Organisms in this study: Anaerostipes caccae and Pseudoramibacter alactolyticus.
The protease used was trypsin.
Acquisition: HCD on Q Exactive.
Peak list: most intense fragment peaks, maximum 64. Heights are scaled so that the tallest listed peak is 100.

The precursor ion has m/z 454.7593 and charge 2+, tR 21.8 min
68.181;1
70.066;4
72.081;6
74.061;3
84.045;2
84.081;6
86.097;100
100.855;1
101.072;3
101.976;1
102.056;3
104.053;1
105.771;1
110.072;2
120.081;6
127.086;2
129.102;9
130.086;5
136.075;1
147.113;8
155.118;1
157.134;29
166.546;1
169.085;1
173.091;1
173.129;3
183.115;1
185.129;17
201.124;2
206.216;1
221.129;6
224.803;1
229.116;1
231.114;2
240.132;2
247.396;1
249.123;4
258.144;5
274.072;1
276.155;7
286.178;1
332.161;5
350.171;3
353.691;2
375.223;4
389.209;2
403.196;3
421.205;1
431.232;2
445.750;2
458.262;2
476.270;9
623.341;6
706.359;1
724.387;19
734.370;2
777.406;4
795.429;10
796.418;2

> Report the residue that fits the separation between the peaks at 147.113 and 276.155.
Peak-to-peak difference 129.042; matches glutamate (E), residue mass 129.043.

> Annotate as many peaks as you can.
147.11 y1, 276.16 y2, 375.22 y3, 476.27 y4, 623.34 y5, 724.39 y6, 795.43 y7, 185.13 b2, 286.18 b3, 129.10 y1-H2O, 130.09 y1-NH3, 258.14 y2-H2O, 458.26 y4-H2O, 353.69 y6-H2O(2+), 777.41 y7-H2O, 389.21 y7-H2O(2+), 157.13 a2, 445.75 precursor-H2O(2+), 173.09 AT internal, 173.13 TV-CO internal, 183.12 TV-H2O internal, 201.12 TV internal, 221.13 TF-CO internal, 229.12 VE internal, 231.11 TF-H2O internal, 249.12 TF internal, 332.16 TFT-H2O internal, 350.17 TFT internal, 421.21 ATFT internal, 72.08 imm V, 74.06 imm T, 84.05 imm E-H2O, 84.08 imm K-NH3, 86.10 imm L/I, 102.06 imm E, 120.08 imm F

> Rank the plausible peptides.
LATFTVEK (confidence 0.99)

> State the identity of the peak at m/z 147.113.
The m/z 147.113 peak is y1, meaning the last residue (K), charge 1+.

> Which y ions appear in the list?
y1, y2, y3, y4, y5, y6 and y7.